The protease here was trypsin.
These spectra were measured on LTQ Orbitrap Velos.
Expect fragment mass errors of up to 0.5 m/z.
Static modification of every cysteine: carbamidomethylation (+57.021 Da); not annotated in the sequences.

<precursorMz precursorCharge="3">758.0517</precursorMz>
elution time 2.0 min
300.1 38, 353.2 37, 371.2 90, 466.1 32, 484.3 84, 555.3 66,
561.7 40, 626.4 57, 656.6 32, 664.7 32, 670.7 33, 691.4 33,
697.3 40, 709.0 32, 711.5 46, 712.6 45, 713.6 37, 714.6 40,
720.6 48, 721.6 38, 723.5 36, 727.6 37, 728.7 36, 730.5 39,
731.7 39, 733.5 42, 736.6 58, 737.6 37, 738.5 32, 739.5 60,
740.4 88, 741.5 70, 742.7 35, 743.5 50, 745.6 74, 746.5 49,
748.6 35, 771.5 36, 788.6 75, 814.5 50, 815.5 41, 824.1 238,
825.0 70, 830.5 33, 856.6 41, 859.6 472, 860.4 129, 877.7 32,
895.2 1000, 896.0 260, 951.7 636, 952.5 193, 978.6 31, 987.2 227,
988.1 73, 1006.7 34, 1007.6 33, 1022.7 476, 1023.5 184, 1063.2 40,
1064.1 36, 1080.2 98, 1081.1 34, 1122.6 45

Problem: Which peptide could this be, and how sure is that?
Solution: LDAALAAADVLVM[+15.9949]LVDHDEFK (prob. 0.99)

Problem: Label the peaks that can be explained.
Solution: 300.1 = b3 | 353.2 = b4-H2O | 371.2 = b4 | 484.3 = b5 | 555.3 = b6 | 626.4 = b7 | 697.3 = b8 | 788.6 = y13++ | 824.1 = y14++ | 859.6 = y15++ | 895.2 = y16++ | 951.7 = y17++ | 987.2 = y18++ | 1022.7 = y19++ | 1080.2 = y20++

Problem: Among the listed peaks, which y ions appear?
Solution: y13, y14, y15, y16, y17, y18, y19 and y20.

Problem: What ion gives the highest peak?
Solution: The m/z 895.2 peak is y16++, meaning the last 16 residues (AAADVLVMLVDHDEFK), charge 2+.

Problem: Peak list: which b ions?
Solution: b3, b4, b5, b6, b7 and b8.